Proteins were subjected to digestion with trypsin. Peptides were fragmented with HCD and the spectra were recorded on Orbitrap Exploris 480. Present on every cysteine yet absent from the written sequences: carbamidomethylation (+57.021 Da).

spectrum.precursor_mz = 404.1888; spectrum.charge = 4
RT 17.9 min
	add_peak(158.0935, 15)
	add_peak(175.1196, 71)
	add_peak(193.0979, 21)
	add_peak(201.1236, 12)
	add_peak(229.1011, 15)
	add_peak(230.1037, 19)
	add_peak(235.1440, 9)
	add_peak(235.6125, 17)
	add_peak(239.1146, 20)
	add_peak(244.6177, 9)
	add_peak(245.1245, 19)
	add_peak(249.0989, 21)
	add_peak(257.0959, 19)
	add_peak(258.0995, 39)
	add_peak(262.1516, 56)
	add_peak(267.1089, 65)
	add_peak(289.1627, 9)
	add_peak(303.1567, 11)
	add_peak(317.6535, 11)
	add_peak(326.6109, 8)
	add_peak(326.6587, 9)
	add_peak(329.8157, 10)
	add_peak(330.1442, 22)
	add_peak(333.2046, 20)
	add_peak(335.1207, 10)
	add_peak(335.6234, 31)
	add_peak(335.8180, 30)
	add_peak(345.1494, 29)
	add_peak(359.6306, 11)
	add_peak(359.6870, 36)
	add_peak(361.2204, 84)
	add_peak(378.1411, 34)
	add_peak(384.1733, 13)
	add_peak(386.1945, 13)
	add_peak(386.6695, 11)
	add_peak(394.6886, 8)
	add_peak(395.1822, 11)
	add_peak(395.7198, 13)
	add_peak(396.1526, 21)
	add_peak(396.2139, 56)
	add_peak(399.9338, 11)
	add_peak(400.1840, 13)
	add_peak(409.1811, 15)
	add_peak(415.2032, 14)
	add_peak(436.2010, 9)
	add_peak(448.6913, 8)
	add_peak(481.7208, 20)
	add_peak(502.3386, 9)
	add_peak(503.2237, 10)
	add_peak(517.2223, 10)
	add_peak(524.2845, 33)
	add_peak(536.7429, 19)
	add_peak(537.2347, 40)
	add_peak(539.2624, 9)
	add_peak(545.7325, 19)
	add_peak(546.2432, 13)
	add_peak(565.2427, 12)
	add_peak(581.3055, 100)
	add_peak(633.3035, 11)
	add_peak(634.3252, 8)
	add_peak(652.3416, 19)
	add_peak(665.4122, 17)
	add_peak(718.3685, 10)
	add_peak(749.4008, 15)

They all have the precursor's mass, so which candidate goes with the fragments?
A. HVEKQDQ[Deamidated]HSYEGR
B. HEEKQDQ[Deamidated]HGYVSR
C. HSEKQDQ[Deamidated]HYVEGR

The peptide is HEEKQDQ[Deamidated]HGYVSR (B). Totals of matched b and y ions: 1 for A, 16 for B and 1 for C.

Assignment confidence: near certain
Peaks accounted for:
m/z 158.0935: y1-NH3+
m/z 175.1196: y1+
m/z 239.1146: a2+
m/z 245.1245: y2-NH3+
m/z 249.0989: b2-H2O+
m/z 262.1516: y2+
m/z 267.1089: b2+
m/z 317.6535: b5-H2O++
m/z 326.6587: b5++
m/z 345.1494: b8+++
m/z 359.6870: y6++
m/z 361.2204: y3+
m/z 378.1411: b3-H2O+
m/z 384.1733: b6++
m/z 396.1526: b3+
m/z 399.9338: prec-NH3++++
m/z 400.1840: prec-NH3++++ M+1
m/z 415.2032: y7-H2O++
m/z 448.6913: b7++
m/z 481.7208: y8++
m/z 517.2223: b8++
m/z 524.2845: y4+
m/z 536.7429: y9-H2O++
m/z 537.2347: y9-NH3++
m/z 545.7325: b9++
m/z 581.3055: y5+
m/z 718.3685: y6+